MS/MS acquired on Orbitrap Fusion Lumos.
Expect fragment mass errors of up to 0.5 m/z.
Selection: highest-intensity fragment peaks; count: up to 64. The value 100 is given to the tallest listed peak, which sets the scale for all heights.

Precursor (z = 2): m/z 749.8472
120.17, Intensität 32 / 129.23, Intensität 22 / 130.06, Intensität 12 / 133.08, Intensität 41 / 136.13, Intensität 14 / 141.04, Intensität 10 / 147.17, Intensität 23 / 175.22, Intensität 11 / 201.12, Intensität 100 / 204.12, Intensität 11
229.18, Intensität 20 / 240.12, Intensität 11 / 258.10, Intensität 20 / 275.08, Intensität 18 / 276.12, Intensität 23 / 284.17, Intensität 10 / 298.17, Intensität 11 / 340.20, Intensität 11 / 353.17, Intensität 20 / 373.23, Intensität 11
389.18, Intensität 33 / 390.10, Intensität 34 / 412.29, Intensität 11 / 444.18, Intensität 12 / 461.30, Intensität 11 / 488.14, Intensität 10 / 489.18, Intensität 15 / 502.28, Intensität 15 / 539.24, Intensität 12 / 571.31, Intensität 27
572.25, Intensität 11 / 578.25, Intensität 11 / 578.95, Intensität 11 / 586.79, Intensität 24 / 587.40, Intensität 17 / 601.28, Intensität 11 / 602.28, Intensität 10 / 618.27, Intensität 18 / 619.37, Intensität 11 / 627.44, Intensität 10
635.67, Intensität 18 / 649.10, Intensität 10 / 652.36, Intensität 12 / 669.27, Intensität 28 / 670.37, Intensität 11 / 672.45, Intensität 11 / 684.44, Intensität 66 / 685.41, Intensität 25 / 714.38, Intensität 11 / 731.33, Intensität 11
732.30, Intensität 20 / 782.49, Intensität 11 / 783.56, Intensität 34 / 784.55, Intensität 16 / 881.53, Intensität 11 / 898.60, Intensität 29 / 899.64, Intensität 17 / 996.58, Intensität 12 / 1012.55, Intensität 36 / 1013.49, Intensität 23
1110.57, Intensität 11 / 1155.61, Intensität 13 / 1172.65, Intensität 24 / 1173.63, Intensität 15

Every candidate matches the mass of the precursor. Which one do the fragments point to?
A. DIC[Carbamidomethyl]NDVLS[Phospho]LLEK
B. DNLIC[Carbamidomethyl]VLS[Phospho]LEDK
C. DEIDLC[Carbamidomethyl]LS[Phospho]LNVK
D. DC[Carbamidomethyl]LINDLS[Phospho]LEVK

Candidate A, DIC[Carbamidomethyl]NDVLS[Phospho]LLEK.

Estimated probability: 0.99
Ions assigned:
147.17 y1
201.12 a2
229.18 b2
276.12 y2
389.18 b3 or y3
502.28 y4
571.31 y5-H3PO4
572.25 y5-H3PO4+i
601.28 b5-NH3
618.27 b5
652.36 y5-NH3
669.27 y5
670.37 y5+i
684.44 y6-H3PO4
685.41 y6-H3PO4+i
782.49 y6
783.56 y7-H3PO4
784.55 y7-H3PO4+i
881.53 y7
898.60 y8-H3PO4
899.64 y8-H3PO4+i
996.58 y8
1012.55 y9-H3PO4 or b9-H3PO4
1110.57 y9
1172.65 y10-H3PO4
1173.63 y10-H3PO4+i